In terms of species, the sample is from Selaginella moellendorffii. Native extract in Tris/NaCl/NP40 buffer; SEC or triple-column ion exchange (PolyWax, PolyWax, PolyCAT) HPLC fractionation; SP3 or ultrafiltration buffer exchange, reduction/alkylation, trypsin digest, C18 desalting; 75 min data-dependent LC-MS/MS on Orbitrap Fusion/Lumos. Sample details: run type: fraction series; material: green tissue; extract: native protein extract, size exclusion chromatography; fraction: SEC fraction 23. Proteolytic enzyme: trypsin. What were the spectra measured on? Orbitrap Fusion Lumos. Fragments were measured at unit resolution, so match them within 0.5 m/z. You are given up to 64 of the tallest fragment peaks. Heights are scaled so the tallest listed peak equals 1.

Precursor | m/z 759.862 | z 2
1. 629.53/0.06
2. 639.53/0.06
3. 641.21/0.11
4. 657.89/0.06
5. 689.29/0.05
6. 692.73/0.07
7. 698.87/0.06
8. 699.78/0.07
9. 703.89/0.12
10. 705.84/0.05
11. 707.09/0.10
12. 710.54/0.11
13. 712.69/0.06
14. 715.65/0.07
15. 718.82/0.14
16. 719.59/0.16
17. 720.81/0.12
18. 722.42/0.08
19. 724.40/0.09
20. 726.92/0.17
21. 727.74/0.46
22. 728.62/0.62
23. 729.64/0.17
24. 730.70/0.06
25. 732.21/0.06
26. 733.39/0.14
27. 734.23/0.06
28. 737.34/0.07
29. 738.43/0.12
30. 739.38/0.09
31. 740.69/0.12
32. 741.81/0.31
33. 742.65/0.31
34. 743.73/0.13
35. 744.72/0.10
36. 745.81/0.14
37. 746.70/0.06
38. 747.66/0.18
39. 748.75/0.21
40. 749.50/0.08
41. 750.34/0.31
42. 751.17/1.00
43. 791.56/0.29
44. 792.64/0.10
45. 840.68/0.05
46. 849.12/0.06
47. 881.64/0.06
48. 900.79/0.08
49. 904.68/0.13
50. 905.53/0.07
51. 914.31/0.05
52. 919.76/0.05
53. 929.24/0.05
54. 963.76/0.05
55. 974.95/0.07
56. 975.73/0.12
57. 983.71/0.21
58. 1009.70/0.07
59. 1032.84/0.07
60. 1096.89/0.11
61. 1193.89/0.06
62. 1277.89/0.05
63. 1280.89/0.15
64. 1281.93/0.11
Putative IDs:
* HTSFAALPGM[+15.9949]WER [0.90]
Elemental formula: C68H99N19O19S
Calculated monoisotopic mass: 1517.7085 Da
Bond coverage: 5 of 12
Order not fixed by the main ion series: H1-T2, F4-A5, P8-R13
Interpreted peaks: 641.21 y11^2+, 710.54 b7-H2O, 728.62 b7, 729.64 b7 isotope, 751.17 precursor-H2O^2+, 791.56 y6, 792.64 y6 isotope, 904.68 y7, 905.53 y7 isotope, 975.73 y8, 1193.89 y10, 1280.89 y11, 1281.93 y11 isotope